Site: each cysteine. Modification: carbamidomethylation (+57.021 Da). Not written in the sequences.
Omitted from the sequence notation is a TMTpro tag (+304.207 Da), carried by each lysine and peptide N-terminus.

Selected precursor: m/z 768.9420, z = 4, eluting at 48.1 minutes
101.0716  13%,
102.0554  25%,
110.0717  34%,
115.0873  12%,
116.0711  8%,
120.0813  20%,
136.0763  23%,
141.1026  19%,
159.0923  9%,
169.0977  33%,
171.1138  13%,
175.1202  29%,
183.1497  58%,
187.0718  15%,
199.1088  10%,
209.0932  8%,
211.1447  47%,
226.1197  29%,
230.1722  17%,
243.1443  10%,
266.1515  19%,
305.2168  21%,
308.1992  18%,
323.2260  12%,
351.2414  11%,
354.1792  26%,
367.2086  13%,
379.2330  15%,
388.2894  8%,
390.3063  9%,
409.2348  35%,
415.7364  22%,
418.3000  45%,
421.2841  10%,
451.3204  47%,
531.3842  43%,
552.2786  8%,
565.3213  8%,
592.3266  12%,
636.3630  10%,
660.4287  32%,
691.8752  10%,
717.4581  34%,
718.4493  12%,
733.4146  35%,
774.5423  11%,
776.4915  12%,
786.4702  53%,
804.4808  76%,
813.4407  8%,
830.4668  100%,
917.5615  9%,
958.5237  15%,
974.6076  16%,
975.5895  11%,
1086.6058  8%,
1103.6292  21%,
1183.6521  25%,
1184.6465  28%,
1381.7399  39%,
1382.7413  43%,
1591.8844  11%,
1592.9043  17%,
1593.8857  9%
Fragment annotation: 175.1202 = y1 +R, 409.2348 = y3 +PH, 565.3213 = y5 +GV, 636.3630 = y6 +A, 733.4146 = y7 +P, 367.2086 = y7++, 830.4668 = y8 +P, 415.7364 = y8++, 958.5237 = y9 +Q, 1183.6521 = y11 +PQ, 592.3266 = y11++, 1381.7399 = y13 +PT, 1591.8844 = y15 +PL, 418.3000 = b1 +L, 531.3842 = b2 +L, 660.4287 = b3 +E, 717.4581 = b4 +G, 804.4808 = b5 +S, 917.5615 = b6 +L, 1103.6292 = b8 +GE, 813.4407 = y8-NH3, 786.4702 = b5-H2O, 390.3063 = a1, 776.4915 = a5, 141.1026 = int(PA-CO), 169.0977 = int(PA), 171.1138 = int(LG), 183.1497 = int(PL-CO), 187.0718 = int(EG), 199.1088 = int(PT), 211.1447 = int(PL), 226.1197 = int(PQ), 266.1515 = int(PAP), 308.1992 = int(PLP), 354.1792 = int(PQQ), 379.2330 = int(PAPL), 421.2841 = int(PLPL), 552.2786 = int(PTPQQ), 101.0716 = immonium Q, 102.0554 = immonium E, 110.0717 = immonium H, 305.2168 = tag ion, 1184.6465 = y11 iso1, 1382.7413 = y13 iso1
Suggested sequence: LLEGSLGEPAPLPLPTPQQPPAGVPHR
Match confidence: 0.90
Chemical formula: C134[13C]7H227N35[15N]2O39 | Precursor mass error: +9.6 ppm | Bond coverage: 17 of 26 | From protein: Protein bassoon (Bsn, O88737) | Position in protein: 519-545 | Species: Mus musculus | Observed mass: 3071.739 Da

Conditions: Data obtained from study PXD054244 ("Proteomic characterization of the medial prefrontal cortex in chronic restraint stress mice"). In terms of species, the sample is from Mus musculus. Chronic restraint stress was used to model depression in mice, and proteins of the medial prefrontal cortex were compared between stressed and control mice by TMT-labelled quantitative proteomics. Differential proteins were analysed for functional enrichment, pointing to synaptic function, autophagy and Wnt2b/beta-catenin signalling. Proteins were subjected to digestion with trypsin. The data come from Orbitrap Fusion Lumos.